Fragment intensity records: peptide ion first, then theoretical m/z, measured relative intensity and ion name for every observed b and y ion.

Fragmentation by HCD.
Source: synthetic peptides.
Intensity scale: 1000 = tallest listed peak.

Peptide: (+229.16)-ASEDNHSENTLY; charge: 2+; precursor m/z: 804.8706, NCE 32
{182.081, 34} y1+
{295.165, 68} y2+
{301.207, 68} b1+
{388.239, 51} b2+
{442.209, 508} b6++
{485.725, 661} b7++
{517.282, 102} b3+
{550.246, 542} b8++
{607.268, 983} b9++
{632.309, 796} b4+
{657.792, 441} b10++
{714.334, 119} b11++
{746.352, 1000} b5+
{883.411, 491} b6+
{970.443, 169} b7+
{1099.485, 119} b8+

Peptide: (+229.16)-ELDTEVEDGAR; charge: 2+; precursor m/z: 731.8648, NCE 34
{175.119, 230} y1+
{246.156, 10} y2+
{303.178, 1000} y3+
{359.213, 230} b1+
{418.204, 130} y4+
{472.297, 70} b2+
{547.247, 20} y5+
{587.324, 250} b3+
{646.315, 70} y6+
{688.371, 40} b4+
{775.358, 10} y7+
{817.414, 160} b5+
{876.406, 130} y8+
{916.482, 60} b6+
{991.433, 30} y9+
{1045.525, 40} b7+
{1104.517, 40} y10+
{1160.552, 100} b8+
{1217.573, 20} b9+
{1288.611, 20} b10+

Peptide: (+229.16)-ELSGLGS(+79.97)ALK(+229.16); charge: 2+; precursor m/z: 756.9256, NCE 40
{359.213, 610} b1+
{376.276, 1000} y1+
{472.297, 220} b2+
{489.360, 170} y2+
{559.329, 140} b3+
{616.350, 230} b4+
{729.434, 220} b5+
{786.456, 80} b6+
{1137.575, 40} b9+

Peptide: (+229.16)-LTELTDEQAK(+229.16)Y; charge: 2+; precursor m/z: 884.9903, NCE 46
{343.254, 660} b1+
{444.302, 470} b2+
{539.339, 230} y2+
{573.345, 1000} b3+
{610.376, 150} y3+
{686.429, 270} b4+
{738.435, 60} y4+
{787.476, 70} b5+
{867.477, 70} y5+
{902.503, 440} b6+
{982.504, 40} y6+
{1031.546, 110} b7+
{1159.604, 50} b8+

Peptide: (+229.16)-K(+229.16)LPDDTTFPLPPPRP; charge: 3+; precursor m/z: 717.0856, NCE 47
{116.071, 70} y1+
{233.642, 60} y4++
{272.172, 110} y2+
{282.169, 70} y5++
{294.218, 380} b1++
{350.760, 270} b2++
{369.224, 350} y3+
{456.800, 410} b4++
{466.277, 710} y4+
{514.313, 1000} b5++
{563.330, 720} y5+
{564.837, 180} b6++
{587.428, 680} b1+
{615.361, 190} b7++
{676.414, 210} y6+
{688.895, 70} b8++
{700.512, 210} b2+
{773.467, 310} y7+
{920.535, 90} y8+
{1027.619, 80} b5+
{1122.631, 60} y10+
{1237.658, 60} y11+

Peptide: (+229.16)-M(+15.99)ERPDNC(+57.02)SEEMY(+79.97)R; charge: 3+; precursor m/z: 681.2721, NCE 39
{175.119, 1000} y1+
{331.678, 80} b3++
{377.206, 40} b1+
{418.149, 200} y2+
{437.718, 630} b5++
{506.248, 100} b2+
{549.189, 600} y3+
{574.755, 50} b7++
{618.271, 130} b8++
{678.232, 350} y4+
{682.792, 100} b9++
{747.314, 340} b10++
{768.784, 160} y11++
{807.274, 230} y5+
{812.834, 160} b11++
{833.305, 140} y12++
{894.306, 480} y6+
{1054.337, 90} y7+
{1168.380, 480} y8+

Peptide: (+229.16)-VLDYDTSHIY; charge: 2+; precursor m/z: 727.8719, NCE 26
{295.165, 40} y2+
{329.239, 20} b1+
{432.224, 50} y3+
{519.256, 10} y4+
{557.350, 80} b3+
{580.793, 1000} b8++
{620.304, 50} y5+
{637.335, 630} b9++
{720.413, 10} b4+
{835.440, 150} b5+
{898.394, 40} y7+
{936.488, 70} b6+
{1023.520, 450} b7+
{1126.505, 20} y9+
{1160.578, 70} b8+

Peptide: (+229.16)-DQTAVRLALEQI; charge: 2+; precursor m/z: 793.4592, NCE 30
{260.160, 130} y2+
{345.197, 520} b1+
{450.759, 150} b6++
{473.256, 100} b2+
{507.301, 50} b7++
{542.819, 160} b8++
{574.303, 80} b3+
{599.361, 180} b9++
{645.341, 110} b4+
{663.883, 950} b10++
{727.912, 1000} b11++
{744.409, 90} b5+
{842.509, 40} y7+
{941.578, 70} y8+
{1012.615, 100} y9+
{1113.663, 120} y10+
{1197.715, 50} b9+
{1241.721, 290} y11+
{1326.758, 100} b10+